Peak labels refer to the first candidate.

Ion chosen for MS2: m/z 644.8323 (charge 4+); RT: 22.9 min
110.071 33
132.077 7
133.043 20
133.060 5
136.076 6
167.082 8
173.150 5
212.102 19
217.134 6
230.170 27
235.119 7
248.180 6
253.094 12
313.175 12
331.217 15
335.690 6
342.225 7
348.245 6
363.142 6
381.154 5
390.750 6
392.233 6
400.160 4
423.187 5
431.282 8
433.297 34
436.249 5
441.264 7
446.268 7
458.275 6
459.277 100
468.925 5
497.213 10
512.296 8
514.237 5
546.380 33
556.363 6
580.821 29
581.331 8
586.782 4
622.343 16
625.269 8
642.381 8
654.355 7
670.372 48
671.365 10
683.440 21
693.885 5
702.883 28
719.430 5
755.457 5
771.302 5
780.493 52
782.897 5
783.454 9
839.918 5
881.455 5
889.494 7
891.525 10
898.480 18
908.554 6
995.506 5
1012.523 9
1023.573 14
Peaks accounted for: y3 +H(+57.02)LK(+229.16) = 683.44, y3(2+) = 342.23, y4 +P = 780.49, y4(2+) = 390.75, y5 +Q = 908.55, y6 +D = 1023.57, y6(2+) = 512.30, y7(2+) +H = 580.82, y8(2+) +F = 654.36, y9(2+) +P = 702.88, y9(3+) = 468.93, y10(2+) +C(+57.02) = 782.90, y11(2+) +N = 839.92, b1 +(+229.16)-T = 331.22, b2 +Q = 459.28, b4 +PN = 670.37, b5 +L = 783.45, b6 +D = 898.48, b7 +N = 1012.52, y5-NH3 = 891.53, y5-NH3(2+) = 446.27, y9-H2O(2+) = 693.89, b2-H2O = 441.26, b6-NH3 = 881.46, b7-NH3 = 995.51, a2 = 431.28, a4 = 642.38, a5 = 755.46, int. PN = 212.10, int. HD = 253.09, int. HDQ = 381.15, int. FHD = 400.16, int. PFHD = 497.21, int. PFHDQ = 625.27, imm. H = 110.07, imm. C(cam) = 133.04, whole tag = 230.17
Top hit: (+229.16)-TQPNLDNC(+57.02)PFHDQPH(+57.02)LK(+229.16) (prob. 0.25)

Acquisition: Sample from Homo sapiens. Sample details: material: vitreous humor. Cleavage enzyme: trypsin. The instrument was Orbitrap Exploris 480, and the fragmentation method was HCD.